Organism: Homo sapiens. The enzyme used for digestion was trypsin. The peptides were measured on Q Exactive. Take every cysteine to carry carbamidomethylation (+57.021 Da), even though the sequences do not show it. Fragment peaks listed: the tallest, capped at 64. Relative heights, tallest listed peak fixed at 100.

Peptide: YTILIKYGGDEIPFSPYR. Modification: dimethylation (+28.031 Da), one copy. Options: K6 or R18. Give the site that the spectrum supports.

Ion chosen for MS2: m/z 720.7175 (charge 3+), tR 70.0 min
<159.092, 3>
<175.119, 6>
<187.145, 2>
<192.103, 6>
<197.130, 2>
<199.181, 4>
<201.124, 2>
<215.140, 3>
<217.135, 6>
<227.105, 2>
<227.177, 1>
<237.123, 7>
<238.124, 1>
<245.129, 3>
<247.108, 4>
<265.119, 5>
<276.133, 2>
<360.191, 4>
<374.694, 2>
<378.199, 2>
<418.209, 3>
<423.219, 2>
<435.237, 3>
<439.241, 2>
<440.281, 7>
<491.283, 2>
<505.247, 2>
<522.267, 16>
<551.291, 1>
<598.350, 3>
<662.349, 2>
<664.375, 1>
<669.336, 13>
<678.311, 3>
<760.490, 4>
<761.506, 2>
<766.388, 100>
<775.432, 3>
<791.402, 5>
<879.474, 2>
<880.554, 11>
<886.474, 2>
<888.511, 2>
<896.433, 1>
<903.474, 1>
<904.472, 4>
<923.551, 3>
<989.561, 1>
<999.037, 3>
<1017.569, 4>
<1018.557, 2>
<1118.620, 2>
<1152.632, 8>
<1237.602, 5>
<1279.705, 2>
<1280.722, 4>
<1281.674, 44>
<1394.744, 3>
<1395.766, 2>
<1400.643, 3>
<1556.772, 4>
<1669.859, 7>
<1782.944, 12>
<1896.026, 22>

The ion evidence from y4 at 522.267, y6 at 766.388 and b11 at 1281.674 matches a modified K6 and not a modification on R18. Modified at K6: YTILIK[+28.0313]YGGDEIPFSPYR.

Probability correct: 90%
What each peak is: y6 (766.39) | b11 (1281.67) | y16 (1896.03) | y4 (522.27) | y5 (669.34) | y15 (1782.94) | b10 (1152.63) | y14 (1669.86) | a2 (237.12) | y1 (175.12) | internal PF-CO (217.14) | b2 (265.12) | y11 (1237.60) | b2-H2O (247.11) | b6 (760.49) | y13 (1556.77) | internal IL-CO (199.18) | b3-H2O (360.19) | y3 (435.24) | b7 (923.55) | y3-NH3 (418.21) | internal PF (245.13) | y17^2 (999.04) | internal TI (215.14) | y12 (1400.64) | b12 (1394.74) | internal TI-CO (187.15) | y7 (879.47) | y6-H2O^2 (374.69) | internal TI-H2O (197.13) | b4 (491.28) | b3 (378.20) | y4-NH3 (505.25) | b16-NH3^2 (903.47) | internal IL (227.18) | a2 13C (238.12)